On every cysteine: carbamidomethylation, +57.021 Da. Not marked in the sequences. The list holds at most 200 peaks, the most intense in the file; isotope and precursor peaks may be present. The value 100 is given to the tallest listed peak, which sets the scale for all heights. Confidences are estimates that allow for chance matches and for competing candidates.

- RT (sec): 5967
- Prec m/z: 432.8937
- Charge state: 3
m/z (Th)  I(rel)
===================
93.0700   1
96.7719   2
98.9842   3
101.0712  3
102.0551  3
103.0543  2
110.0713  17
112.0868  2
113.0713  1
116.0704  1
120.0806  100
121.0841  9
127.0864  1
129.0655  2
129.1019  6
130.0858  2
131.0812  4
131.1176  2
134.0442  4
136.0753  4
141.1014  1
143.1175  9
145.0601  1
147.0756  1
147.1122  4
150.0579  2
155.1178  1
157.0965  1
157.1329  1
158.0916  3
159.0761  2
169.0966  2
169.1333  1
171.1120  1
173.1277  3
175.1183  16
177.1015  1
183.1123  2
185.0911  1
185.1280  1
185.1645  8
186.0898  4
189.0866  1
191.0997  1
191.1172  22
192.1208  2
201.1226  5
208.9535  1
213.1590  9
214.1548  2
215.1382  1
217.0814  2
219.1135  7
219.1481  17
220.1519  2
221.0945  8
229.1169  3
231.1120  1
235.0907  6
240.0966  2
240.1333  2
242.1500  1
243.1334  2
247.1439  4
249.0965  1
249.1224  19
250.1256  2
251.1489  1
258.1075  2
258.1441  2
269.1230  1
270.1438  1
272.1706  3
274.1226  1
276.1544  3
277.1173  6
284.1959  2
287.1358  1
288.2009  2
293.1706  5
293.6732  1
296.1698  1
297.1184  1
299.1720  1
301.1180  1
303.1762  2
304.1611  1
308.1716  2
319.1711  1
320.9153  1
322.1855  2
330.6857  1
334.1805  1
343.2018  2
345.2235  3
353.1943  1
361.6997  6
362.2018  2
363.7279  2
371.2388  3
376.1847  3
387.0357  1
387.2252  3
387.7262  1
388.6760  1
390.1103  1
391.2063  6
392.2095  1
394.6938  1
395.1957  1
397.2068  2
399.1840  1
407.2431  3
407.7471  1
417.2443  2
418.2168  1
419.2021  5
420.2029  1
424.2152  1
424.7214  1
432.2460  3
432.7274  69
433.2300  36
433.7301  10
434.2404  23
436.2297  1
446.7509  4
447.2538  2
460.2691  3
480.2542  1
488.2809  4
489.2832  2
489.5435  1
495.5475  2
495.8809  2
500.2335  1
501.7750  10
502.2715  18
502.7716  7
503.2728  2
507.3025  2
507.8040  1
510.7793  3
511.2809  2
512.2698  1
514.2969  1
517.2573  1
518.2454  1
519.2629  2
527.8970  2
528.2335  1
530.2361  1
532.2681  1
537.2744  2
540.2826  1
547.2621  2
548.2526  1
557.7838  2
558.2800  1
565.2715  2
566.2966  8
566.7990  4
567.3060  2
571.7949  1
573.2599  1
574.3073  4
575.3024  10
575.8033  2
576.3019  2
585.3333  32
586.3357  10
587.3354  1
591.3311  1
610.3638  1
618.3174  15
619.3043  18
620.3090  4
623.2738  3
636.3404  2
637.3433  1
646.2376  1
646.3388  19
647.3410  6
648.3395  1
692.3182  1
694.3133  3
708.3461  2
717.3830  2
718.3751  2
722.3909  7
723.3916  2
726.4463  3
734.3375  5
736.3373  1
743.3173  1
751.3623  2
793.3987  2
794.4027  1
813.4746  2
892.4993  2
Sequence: FEQGLHPAIER
Match confidence: 0.99
Could also be: nothing close
Calculated monoisotopic mass: 1295.6622 Da | Measured neutral mass: 1295.659 Da | Order not shown by the fragments: G4-L5
Peak assignments:
  101.0712 immonium Q
  102.0551 immonium E
  110.0713 immonium H
  112.0868 immonium R-NH3
  120.0806 immonium F
  121.0841 immonium F+i
  141.1014 int(PA-CO)
  143.1175 int(GL-CO)
  157.1329 int(AI-CO)
  158.0916 y1-NH3
  169.0966 int(PA)
  171.1120 int(GL)
  175.1183 y1
  185.1280 int(AI)
  215.1382 int(IE-CO)
  240.0966 int(EQ-H2O)
  243.1334 int(IE)
  249.1224 a2
  250.1256 a2+i
  251.1489 int(LH)
  258.1075 int(EQ)
  277.1173 b2
  287.1358 y2-NH3
  293.1706 y5^2
  293.6732 y5^2+i
  299.1720 int(QGL)
  304.1611 y2
  308.1716 int(GLH)
  361.6997 y6^2
  362.2018 y6^2+i
  417.2443 y3
  436.2297 int(QGLH)
  446.7509 y8^2
  447.2538 y8^2+i
  488.2809 y4
  489.2832 y4+i
  501.7750 y9-H2O^2
  502.2715 y9-NH3^2
  502.7716 y9-NH3^2+i
  503.2728 y9-NH3^2+2i
  510.7793 y9^2
  511.2809 y9^2+i
  566.2966 y10-H2O^2
  566.7990 y10-H2O^2+i
  567.3060 y10-H2O^2+2i
  575.3024 y10^2
  575.8033 y10^2+i
  576.3019 y10^2+2i
  585.3333 y5
  586.3357 y5+i
  587.3354 y5+2i
  722.3909 y6
  723.3916 y6+i
  892.4993 y8

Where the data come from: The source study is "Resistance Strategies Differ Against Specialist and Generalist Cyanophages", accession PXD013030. Sample conditions: organism: Synechococcus; treatment: cyanophage infection. The enzyme used for digestion was trypsin. Instrument: Q Exactive (fragmentation by HCD).